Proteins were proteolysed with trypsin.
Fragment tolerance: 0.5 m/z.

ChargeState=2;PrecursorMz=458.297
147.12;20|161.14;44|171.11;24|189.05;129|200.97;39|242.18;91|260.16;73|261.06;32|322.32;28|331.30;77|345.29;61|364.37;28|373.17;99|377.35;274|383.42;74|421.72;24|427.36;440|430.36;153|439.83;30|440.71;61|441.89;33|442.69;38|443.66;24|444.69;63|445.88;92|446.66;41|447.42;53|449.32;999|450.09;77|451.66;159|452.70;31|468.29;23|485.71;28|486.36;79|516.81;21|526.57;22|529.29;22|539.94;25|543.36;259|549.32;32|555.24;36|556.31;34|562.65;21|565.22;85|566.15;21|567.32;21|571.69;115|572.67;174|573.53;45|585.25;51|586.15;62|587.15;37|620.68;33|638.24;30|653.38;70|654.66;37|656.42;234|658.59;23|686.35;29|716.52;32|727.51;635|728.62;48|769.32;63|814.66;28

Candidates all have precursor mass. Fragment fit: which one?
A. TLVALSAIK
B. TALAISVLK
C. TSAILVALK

Candidate C: TSAILVALK. Matched b and y ions stand at 7 for A, 6 for B and 14 for C.

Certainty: near certain
Peaks accounted for: 147.12 (y1) | 161.14 (a2) | 171.11 (b2-H2O) | 189.05 (b2) | 242.18 (y2-H2O or b3-H2O) | 331.30 (y3) | 373.17 (b4) | 430.36 (y4) | 449.32 (precursor-H2O++) | 468.29 (b5-H2O) | 486.36 (b5) | 543.36 (y5) | 567.32 (b6-H2O) | 585.25 (b6) | 656.42 (y6 or b7) | 727.51 (y7) | 728.62 (y7 iso1)